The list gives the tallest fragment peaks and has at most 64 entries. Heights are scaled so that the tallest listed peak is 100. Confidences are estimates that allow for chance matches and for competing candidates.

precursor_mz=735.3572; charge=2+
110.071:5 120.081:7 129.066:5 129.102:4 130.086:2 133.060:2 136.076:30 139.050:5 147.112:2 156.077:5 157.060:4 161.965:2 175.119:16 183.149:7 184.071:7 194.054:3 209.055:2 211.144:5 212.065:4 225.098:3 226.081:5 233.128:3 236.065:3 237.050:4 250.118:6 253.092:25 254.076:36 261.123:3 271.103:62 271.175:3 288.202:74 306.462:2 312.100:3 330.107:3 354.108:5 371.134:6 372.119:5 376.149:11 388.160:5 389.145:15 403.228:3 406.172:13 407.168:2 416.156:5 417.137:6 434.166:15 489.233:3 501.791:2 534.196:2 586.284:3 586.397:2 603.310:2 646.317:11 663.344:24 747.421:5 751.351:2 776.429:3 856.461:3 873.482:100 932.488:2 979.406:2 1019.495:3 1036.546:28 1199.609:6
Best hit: (ac)-NNYYPLPYDIR (75%)
Precursor neutral mass: 1468.700 Da
Peaks accounted for:
129.07	a1
136.08	immonium Y
157.06	b1
175.12	y1
183.15	PL-CO internal
211.14	PL internal
233.13	YP-CO internal
253.09	b2-H2O
254.08	b2-NH3
261.12	YP internal
271.10	b2
271.18	y2-NH3
288.20	y2
376.15	PYD internal
403.23	y3
406.17	a3
416.16	b3-H2O
417.14	b3-NH3
434.17	b3
489.23	LPYD internal
586.28	PLPYD internal
646.32	y5-NH3
663.34	y5
776.43	y6
856.46	y7-NH3
873.48	y7
1036.55	y8
1199.61	y9

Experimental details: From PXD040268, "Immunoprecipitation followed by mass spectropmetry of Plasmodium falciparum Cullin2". Source organism: Plasmodium falciparum 3D7. Sample conditions: material: asexual blood-stage parasites (saponin-isolated); genotype: PfCullin-2-cDDHA knock-in (HA-tagged); treatment: bait PfCullin-2-HA; extract: anti-HA immunoprecipitate. Digestion was done with trypsin. The spectra come from Q Exactive HF, and fragmentation was by HCD.